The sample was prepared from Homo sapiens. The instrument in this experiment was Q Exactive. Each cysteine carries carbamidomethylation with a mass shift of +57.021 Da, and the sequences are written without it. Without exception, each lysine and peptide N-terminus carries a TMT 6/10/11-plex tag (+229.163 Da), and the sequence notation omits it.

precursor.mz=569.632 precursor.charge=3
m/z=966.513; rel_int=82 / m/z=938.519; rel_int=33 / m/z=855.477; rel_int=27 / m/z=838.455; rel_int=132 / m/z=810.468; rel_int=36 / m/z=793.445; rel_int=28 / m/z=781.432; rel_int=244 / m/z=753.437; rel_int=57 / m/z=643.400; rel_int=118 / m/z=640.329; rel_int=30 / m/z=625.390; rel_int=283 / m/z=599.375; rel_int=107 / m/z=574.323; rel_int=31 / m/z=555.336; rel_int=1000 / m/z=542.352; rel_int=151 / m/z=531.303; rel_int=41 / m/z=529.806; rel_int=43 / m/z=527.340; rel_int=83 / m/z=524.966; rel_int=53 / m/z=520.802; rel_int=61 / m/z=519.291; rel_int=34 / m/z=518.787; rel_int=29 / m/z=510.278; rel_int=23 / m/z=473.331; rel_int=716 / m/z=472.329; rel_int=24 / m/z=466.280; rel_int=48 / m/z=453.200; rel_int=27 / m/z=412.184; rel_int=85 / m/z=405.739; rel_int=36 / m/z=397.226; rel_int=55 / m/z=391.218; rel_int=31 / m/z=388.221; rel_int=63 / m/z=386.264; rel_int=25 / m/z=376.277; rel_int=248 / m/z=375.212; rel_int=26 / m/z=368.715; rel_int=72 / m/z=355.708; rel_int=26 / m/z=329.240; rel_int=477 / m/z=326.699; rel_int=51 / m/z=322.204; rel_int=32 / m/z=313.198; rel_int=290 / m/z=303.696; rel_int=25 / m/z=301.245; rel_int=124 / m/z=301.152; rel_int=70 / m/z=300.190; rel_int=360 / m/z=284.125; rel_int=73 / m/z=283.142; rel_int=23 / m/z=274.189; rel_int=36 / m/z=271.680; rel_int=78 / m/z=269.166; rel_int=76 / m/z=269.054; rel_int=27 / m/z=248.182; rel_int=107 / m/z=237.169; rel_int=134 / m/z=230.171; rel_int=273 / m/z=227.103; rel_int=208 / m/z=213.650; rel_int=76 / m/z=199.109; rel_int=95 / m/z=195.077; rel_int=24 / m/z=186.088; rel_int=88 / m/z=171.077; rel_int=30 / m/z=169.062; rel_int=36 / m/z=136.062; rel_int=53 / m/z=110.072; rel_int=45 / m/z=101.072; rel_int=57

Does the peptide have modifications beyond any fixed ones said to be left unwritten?
Yes, phosphorylation on S9.

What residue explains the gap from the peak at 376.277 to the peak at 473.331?
A difference of 97.054 is observed; it matches proline (P), residue mass 97.053.

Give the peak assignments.
y1 +K = 376.277 | y2 +P = 473.331 | y2(2+) = 237.169 | y3 +S(ph) = 640.329 | b1 +V = 329.240 | b3 +PE = 555.336 | b5 +PE = 781.432 | b6 +G = 838.455 | b7 +Q = 966.513 | y3-H3PO4 = 542.352 | y3-H3PO4(2+) = 271.680 | y4-H3PO4 = 643.400 | y4-H3PO4(2+) = 322.204 | a1 = 301.245 | a3 = 527.340 | a5 = 753.437 | a6 = 810.468 | a7 = 938.519 | internal GQ = 186.088 | internal PE-CO = 199.109 | internal PE = 227.103 | internal TS(ph) = 269.054 | internal PEG = 284.125 | internal PEGQ = 412.184 | internal PEPE = 453.200 | immonium Q = 101.072 | intact tag = 230.171

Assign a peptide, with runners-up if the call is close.
VPEPEGQTS(ph)PK
Assignment confidence: 0.99

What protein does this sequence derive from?
PAN2-PAN3 deadenylation complex catalytic subunit PAN2 (PAN2, Q504Q3), residues 1181 to 1191.

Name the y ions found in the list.
y1, y2 and y3.

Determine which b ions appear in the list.
b1, b3, b5, b6 and b7.